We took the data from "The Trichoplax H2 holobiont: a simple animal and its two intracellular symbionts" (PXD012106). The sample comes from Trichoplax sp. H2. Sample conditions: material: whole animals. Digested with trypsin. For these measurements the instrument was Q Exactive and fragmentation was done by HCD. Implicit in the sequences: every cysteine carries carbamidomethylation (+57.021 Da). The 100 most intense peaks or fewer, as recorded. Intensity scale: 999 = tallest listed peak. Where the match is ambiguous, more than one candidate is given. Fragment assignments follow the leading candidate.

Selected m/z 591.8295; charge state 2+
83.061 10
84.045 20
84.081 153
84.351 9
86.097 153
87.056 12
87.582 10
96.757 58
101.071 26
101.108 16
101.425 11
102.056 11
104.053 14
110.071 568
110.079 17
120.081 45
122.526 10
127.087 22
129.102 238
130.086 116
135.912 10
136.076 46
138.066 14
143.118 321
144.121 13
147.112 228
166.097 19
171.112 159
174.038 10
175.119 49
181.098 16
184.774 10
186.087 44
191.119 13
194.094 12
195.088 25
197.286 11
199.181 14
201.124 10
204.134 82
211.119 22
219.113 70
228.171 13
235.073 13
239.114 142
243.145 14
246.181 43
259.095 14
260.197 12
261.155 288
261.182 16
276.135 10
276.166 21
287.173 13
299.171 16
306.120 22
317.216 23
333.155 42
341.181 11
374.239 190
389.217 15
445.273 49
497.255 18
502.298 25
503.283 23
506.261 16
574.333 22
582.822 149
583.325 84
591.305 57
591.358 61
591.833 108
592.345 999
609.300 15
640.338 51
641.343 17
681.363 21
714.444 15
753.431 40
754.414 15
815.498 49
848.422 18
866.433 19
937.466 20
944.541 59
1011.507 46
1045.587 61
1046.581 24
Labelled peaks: {"147.112": "y1", "246.181": "y2", "317.216": "y3", "445.273": "y4", "502.298": "y5", "714.444": "y7", "815.498": "y8", "944.541": "y9", "1045.587": "y10", "239.114": "b2", "681.363": "b6", "341.181": "b6^2", "866.433": "b8", "937.466": "b9", "129.102": "y1-18", "130.086": "y1-17", "228.171": "y2-18", "848.422": "b8-18", "211.119": "a2", "582.822": "prec-18^2", "143.118": "int(LG-28)", "171.112": "int(LG)", "186.087": "int(GQ)", "201.124": "int(TV)", "299.171": "int(LGQ)", "84.045": "imm. E-18", "84.081": "imm. K-17", "86.097": "imm. L/I", "101.071": "imm. Q", "101.108": "imm. K", "102.056": "imm. E", "110.071": "imm. H", "144.121": "int(LG-28) 13C", "583.325": "prec-18^2 13C", "1046.581": "y10 13C"}
Hits:
1. HTETVLGQAVK	very high
PTMs: none
Formula: C51H87N15O17
Calculated mass: 1181.6404 Da
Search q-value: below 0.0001
Protein: Protein transport protein Sec24C (TRIADDRAFT_29202, B3S4Q3)
Order not shown by the fragments: V5-L6